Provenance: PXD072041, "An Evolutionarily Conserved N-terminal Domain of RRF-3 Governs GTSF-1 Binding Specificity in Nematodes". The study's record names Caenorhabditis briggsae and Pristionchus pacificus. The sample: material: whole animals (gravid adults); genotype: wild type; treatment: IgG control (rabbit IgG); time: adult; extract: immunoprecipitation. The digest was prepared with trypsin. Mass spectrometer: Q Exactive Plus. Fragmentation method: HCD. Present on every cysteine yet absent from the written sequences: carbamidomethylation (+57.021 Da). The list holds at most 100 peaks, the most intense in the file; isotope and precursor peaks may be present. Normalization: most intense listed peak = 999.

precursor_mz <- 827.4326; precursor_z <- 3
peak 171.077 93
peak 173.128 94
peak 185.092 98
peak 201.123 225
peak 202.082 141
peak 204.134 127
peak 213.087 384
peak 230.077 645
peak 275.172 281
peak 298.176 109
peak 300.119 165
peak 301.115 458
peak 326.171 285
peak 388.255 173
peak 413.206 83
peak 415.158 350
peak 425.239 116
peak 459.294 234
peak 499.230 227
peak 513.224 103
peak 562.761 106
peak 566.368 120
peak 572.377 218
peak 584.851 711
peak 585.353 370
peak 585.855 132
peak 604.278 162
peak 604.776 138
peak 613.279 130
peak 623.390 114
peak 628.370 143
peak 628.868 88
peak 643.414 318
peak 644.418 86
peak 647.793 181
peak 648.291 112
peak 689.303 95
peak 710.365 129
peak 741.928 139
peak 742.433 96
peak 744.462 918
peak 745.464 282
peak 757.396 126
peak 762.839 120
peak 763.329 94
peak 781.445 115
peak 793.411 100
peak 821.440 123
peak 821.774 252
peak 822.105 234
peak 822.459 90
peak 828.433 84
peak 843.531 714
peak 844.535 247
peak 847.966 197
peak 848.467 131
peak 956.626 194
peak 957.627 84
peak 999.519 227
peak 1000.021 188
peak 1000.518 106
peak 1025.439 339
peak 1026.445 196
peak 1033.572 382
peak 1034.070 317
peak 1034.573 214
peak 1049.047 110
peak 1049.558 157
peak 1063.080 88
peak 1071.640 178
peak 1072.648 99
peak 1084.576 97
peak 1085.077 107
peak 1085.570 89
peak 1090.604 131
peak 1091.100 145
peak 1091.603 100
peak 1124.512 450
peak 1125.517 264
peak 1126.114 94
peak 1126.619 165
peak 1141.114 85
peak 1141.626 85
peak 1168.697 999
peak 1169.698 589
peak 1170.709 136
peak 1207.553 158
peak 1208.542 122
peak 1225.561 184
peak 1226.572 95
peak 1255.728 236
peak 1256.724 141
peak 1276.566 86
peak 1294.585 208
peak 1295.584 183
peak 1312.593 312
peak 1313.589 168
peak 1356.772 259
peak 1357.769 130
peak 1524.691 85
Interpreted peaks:
- 204.134: y2
- 275.172: y3
- 388.255: y4
- 459.294: y5
- 572.377: y6
- 643.414: y7
- 744.462: y8
- 843.531: y9
- 1071.640: y11
- 1168.697: y12
- 584.851: y12^2
- 1255.728: y13
- 628.370: y13^2
- 1356.772: y14
- 1033.572: y21^2
- 1126.114: y23^2
- 230.077: b2
- 301.115: b3
- 415.158: b4
- 1025.439: b10
- 513.224: b10^2
- 1124.512: b11
- 562.761: b11^2
- 1225.561: b12
- 613.279: b12^2
- 1312.593: b13
- 762.839: b15^2
- 1207.553: b12-H2O
- 604.278: b12-H2O^2
- 1294.585: b13-H2O
- 647.793: b13-H2O^2
- 202.082: a2
- 173.128: int(VT-CO)
- 185.092: int(SP)
- 201.123: int(VT)
- 213.087: int(PD)
- 300.119: int(SPD)
- 326.171: int(PDI)
- 413.206: int(SPDI)
- 425.239: int(PDIV)
- 585.353: y12^2 isotope
- 585.855: y12^2 2nd isotope
- 604.776: b12-H2O^2 isotope
- 628.868: y13^2 isotope
- 644.418: y7 isotope
- 648.291: b13-H2O^2 isotope
- 745.464: y8 isotope
- 844.535: y9 isotope
- 1026.445: b10 isotope
- 1034.070: y21^2 isotope
- 1034.573: y21^2 2nd isotope
- 1072.648: y11 isotope
- 1125.517: b11 isotope
- 1126.619: y23^2 isotope
- 1169.698: y12 isotope
- 1170.709: y12 2nd isotope
- 1226.572: b12 isotope
- 1256.724: y13 isotope
- 1295.584: b13-H2O isotope
- 1313.589: b13 isotope
- 1357.769: y14 isotope
Suggested sequence: NDANPATHGFVTSPDIVTALAIAGK
Match probability: 99%
Close rivals: none in contention
Mods: none
Molecular formula: C109H174N30O36
Calculated monoisotopic mass: 2479.2707 Da
Share of listed intensity explained: 76%
Cleavages seen: 17 of 24
Organism: Pristionchus pacificus
Precursor neutral mass: 2479.276 Da
Residues the ladder does not order: N1-D2, P5-F10, G24-K25